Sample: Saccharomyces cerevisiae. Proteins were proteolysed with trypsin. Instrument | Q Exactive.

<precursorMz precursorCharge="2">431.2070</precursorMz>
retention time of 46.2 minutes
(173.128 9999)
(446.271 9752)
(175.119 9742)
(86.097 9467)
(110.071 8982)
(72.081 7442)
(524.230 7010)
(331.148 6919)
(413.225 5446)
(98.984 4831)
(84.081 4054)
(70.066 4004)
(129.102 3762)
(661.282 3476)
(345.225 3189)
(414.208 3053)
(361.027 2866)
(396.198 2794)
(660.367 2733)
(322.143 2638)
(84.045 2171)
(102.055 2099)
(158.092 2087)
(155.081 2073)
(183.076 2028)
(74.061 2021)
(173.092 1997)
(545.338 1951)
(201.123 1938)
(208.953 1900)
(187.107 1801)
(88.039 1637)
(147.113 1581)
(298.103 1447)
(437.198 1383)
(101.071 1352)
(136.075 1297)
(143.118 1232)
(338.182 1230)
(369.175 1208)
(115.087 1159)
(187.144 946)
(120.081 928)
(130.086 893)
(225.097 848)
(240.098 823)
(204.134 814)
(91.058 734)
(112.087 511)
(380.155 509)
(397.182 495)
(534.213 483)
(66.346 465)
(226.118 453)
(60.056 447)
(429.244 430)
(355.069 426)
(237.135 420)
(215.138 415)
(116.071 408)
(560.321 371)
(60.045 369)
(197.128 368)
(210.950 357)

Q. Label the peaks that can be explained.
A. {"imm S": 60.045, "imm V": 72.081, "a1": 74.061, "imm L/I": 86.097, "imm H": 110.071, "imm R-NH3": 112.087, "y1-NH3": 158.092, "a2": 173.128, "y1": 175.119, "b2": 201.123, "int(HS)": 225.097, "int(VH)": 237.135, "y5-H2O 2+": 322.143, "y5 2+": 331.148, "b3": 338.182, "y3": 437.198, "y4": 524.230, "y5": 661.282}

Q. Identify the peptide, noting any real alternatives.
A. TVHSLC[+45.9877]R 95%

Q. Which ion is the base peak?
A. The ion observed at m/z 173.128 is a2. It represents the first 2 residues (TV), charge 1+, minus CO.

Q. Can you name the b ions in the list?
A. b2 and b3.